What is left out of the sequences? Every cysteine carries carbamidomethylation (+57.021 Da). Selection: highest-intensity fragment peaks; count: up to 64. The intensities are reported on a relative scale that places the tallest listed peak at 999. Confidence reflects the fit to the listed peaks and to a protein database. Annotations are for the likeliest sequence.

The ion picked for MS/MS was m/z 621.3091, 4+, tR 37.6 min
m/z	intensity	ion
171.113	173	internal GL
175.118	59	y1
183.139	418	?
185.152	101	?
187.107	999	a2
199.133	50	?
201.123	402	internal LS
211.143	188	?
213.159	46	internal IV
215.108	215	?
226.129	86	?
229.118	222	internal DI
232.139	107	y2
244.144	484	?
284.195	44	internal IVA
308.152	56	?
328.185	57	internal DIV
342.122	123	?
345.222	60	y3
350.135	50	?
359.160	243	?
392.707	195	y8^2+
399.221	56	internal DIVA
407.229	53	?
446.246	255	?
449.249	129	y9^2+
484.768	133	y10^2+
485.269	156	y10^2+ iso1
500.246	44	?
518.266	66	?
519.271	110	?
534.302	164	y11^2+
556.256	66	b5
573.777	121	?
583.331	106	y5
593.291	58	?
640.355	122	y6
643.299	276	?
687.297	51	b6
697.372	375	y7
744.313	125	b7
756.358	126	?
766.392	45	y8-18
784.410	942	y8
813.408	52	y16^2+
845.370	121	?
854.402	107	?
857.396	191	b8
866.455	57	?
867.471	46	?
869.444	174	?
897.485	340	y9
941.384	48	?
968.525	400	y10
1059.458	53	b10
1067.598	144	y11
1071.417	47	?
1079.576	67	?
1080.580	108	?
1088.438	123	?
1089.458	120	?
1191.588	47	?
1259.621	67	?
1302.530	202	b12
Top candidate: DVFGHMGLSDQDIVALSGGHTLGR [99%]
Modifications: none | Elemental formula: C106H168N32O35S | Calculated mass: 2481.2071 Da | Intensity explained: 59% | Bond coverage: 16 of 23 | Precursor neutral mass: 2481.207 Da

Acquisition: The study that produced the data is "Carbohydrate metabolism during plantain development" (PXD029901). Derived from Musa AAB Group. Lyophilized fruit pulp; phenol extraction with ammonium acetate precipitation; 20 µg protein trypsin digested, C18 spin column cleanup; Ultimate 3000 UPLC with Q Exactive Orbitrap; label-free quantification in Progenesis with Mascot search. Recorded for this sample: material: fruit pulp; extract: phenol extraction, ammonium acetate precipitation, tryptic digest. Enzyme: trypsin. Data acquired on Q Exactive.